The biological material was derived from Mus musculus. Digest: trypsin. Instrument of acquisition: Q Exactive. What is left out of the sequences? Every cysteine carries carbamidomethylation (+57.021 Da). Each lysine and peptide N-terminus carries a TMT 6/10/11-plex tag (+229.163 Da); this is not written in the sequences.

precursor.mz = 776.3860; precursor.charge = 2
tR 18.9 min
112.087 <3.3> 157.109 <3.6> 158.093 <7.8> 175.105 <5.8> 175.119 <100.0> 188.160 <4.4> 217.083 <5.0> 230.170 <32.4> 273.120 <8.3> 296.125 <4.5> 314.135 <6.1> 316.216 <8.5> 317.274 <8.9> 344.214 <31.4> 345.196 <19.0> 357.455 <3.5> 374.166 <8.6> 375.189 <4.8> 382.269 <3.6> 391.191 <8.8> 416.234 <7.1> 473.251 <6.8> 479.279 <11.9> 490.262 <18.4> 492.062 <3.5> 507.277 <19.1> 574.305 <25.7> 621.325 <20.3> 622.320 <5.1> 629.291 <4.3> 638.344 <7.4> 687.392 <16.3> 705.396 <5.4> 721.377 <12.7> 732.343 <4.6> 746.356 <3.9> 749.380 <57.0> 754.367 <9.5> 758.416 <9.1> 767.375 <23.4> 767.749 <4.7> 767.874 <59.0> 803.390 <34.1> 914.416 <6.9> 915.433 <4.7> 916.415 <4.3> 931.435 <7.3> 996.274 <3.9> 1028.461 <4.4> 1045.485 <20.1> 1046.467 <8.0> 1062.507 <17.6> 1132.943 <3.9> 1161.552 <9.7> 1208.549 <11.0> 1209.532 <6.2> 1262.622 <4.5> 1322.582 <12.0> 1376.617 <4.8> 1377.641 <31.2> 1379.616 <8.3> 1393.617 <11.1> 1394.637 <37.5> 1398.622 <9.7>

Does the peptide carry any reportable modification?
None.

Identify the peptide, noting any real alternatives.
NYNQPSEVTDR
Posterior probability: 99%

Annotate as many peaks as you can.
175.119 [y1], 391.191 [y3], 490.262 [y4], 803.390 [y7], 931.435 [y8], 1045.485 [y9], 1208.549 [y10], 344.214 [b1], 507.277 [b2], 621.325 [b3], 749.380 [b4], 1062.507 [b7], 1262.622 [b9], 1377.641 [b10], 157.109 [y1-H2O], 158.093 [y1-NH3], 273.120 [y2-NH3], 374.166 [y3-NH3], 914.416 [y8-NH3], 1028.461 [y9-NH3], 732.343 [b4-NH3], 316.216 [a1], 479.279 [a2], 767.375 [prec-H2O++], 767.874 [prec-NH3++], 217.083 [internal-SE], 296.125 [internal-PSE-H2O], 314.135 [internal-PSE], 112.087 [R-NH3 immonium], 230.170 [tag ion]